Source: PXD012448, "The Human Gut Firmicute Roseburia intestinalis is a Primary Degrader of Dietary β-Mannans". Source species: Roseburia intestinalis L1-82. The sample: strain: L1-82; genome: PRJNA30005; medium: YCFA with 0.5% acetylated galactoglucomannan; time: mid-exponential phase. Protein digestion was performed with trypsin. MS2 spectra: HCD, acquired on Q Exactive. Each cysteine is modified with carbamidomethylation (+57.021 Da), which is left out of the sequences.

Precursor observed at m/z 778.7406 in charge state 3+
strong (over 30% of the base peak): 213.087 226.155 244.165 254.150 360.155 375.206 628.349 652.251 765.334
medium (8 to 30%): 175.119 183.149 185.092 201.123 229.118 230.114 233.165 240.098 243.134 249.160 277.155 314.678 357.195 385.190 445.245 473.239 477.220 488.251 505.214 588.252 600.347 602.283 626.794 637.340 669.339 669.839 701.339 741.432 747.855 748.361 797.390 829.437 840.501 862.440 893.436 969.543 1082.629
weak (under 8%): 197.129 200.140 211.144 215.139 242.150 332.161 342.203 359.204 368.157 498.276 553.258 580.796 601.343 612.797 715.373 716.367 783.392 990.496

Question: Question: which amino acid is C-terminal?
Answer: Lysine, K.

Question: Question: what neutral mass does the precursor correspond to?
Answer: Neutral mass = 3 × (m/z − 1.00728) = 2333.200 Da.

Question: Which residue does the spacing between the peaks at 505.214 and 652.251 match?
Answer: Subtraction gives 147.037, which matches the residue mass of methionine (M) with oxidation (147.035).

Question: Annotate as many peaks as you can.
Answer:
- y2, 244.165
- y3, 375.206
- y6, 628.349
- y6^2, 314.678
- y7, 741.432
- y8, 840.501
- y9, 969.543
- y10, 1082.629
- b2, 240.098
- b3, 368.157
- b4, 505.214
- b5, 652.251
- b6, 765.334
- b7, 893.436
- b9^2, 553.258
- b10^2, 626.794
- b12^2, 747.855
- b13^2, 797.390
- y2-H2O, 226.155
- y3-H2O, 357.195
- b5-CH4SO, 588.252
- b6-CH4SO, 701.339
- b7-CH4SO, 829.437
- a4, 477.220
- internal LP-CO, 183.149
- internal PD-CO, 185.092
- internal EV-CO, 201.123
- internal LP, 211.144
- internal PD, 213.087
- internal IE-CO, 215.139
- internal EV, 229.118
- internal IE, 243.134
- internal PGV, 254.150
- internal IEV, 342.203
- internal PDF, 360.155
- internal PGVM, 385.190
- internal PDFI, 473.239
- internal KPDF, 488.251
- internal PDFIE, 602.283
- b12^2 M+1, 748.361

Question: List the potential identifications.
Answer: (-17.03)-QQQHM(+15.99)IKPDFIEVLPGVMPK
Confidence: 0.99

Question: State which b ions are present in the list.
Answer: b2, b3, b4, b5, b6, b7, b9, b10, b12 and b13.

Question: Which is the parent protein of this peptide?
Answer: Glycerol uptake operon antiterminator regulatory protein (glpP, C7GAT0), residues 124 to 143.